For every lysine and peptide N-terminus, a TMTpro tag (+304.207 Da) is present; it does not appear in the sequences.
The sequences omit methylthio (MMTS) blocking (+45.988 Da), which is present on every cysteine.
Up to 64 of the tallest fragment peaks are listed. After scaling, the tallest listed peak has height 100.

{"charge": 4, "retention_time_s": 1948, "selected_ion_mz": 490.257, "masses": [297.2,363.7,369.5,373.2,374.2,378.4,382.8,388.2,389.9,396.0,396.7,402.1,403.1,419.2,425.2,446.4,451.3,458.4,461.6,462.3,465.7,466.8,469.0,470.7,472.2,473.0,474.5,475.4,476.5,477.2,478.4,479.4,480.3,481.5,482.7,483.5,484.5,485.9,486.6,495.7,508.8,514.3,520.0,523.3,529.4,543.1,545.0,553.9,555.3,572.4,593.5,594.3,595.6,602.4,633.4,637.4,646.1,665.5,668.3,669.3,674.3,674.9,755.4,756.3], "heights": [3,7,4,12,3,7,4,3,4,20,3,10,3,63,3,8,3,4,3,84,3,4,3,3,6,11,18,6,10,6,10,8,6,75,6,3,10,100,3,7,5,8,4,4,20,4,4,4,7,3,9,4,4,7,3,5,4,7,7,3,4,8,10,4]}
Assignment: SYISPHSSPSHTPTR 0.98
Modifications: only the fixed ones
Chemical formula: C79[13C]7H133N23[15N]2O27
Intensity explained: 14%
Cleavages seen: 4 of 14
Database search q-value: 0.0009
Protein match: Autophagy-related protein 2 homolog B (ATG2B, Q96BY7)
Residues: 1576-1590
Order not shown by the fragments: S1-Y2, P5-T12, P13-R15
Fragment matches: y3+ (373.2) | y3+ M+1 (374.2) | y11+++ (402.1) | y9-H2O++ (476.5) | b12+++ (529.4) | b2+ (555.3) | y11-H2O++ (593.5) | b3+ (668.3) | b3+ M+1 (669.3) | b4+ (755.4) | b4+ M+1 (756.3)

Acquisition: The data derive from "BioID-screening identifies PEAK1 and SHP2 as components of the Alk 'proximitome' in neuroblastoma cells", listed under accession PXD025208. Sample origin: Homo sapiens. Conditions of this sample: strain: neuroblastoma cell line expressing inducible ALK-BirA*; material: cells; extract: streptavidin pull-down of biotinylated proteins. Proteolysis: trypsin. Instrument: Orbitrap Fusion Lumos (fragmentation by CID). Fragment masses are of low resolution, good to about 0.5 m/z.